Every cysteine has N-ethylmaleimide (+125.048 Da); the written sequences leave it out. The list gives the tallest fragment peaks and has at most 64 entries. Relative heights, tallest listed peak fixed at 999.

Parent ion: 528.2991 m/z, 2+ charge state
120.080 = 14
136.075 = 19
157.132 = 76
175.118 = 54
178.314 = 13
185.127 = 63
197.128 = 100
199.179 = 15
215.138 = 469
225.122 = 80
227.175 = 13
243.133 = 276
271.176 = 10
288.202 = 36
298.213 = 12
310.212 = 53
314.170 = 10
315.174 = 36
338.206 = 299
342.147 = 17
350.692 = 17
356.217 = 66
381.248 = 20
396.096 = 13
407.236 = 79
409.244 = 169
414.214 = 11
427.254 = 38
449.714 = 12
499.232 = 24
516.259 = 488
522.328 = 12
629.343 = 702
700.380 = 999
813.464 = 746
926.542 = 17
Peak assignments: 157.132 = internal LA-CO | 175.118 = y1 | 185.127 = internal LA | 199.179 = internal LL-CO | 215.138 = a2 | 225.122 = b2-H2O | 227.175 = internal LL | 243.133 = b2 | 271.176 = y2-NH3 | 288.202 = y2 | 298.213 = internal LLA | 315.174 = y4^2 | 338.206 = b3-H2O | 342.147 = internal IC | 350.692 = y5^2 | 356.217 = b3 | 407.236 = y6^2 | 409.244 = b4-H2O | 427.254 = b4 | 499.232 = y3-NH3 | 516.259 = y3 | 522.328 = b5-H2O | 629.343 = y4 | 700.380 = y5 | 813.464 = y6 | 926.542 = y7
Proposed peptide: ELLAICLR
How sure: 99%
Elemental formula: C47H82N12O13S | Monoisotopic mass: 1054.5845 Da | Precursor error: -0.8 ppm | Matched intensity: 95% | Bond coverage: 7 of 7 | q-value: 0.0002 | Observed mass: 1054.584 Da

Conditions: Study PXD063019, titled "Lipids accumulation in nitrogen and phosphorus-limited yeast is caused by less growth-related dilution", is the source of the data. Species listed for the study: Yarrowia lipolytica and Rhodotorula toruloides. Sample conditions: strain: IFO0880; material: cells; method: label-free data-dependent acquisition, Orbitrap Fusion Lumos. Enzymatic digestion was performed using trypsin. Fragmentation | HCD.